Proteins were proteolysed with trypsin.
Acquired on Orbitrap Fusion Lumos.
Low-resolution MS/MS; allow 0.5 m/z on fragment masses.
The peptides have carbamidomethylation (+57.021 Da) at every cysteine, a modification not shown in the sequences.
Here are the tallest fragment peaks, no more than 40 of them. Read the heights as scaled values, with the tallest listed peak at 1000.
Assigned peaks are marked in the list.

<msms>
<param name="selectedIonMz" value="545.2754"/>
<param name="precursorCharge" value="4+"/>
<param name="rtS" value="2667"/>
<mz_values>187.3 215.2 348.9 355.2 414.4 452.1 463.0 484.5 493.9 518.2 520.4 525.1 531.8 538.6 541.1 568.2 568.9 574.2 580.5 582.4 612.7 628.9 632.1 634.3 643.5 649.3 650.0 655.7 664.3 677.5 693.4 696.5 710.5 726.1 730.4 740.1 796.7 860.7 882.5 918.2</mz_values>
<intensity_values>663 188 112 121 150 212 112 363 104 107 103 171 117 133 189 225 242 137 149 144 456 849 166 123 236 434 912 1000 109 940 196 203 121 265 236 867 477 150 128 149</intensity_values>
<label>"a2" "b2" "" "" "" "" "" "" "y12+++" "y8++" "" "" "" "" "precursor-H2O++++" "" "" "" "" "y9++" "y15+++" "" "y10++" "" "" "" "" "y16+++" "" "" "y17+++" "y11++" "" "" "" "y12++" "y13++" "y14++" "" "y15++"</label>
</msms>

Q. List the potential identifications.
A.
  TLEDQLSEVKAKEEEHHR (firm)

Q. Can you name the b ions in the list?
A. b2.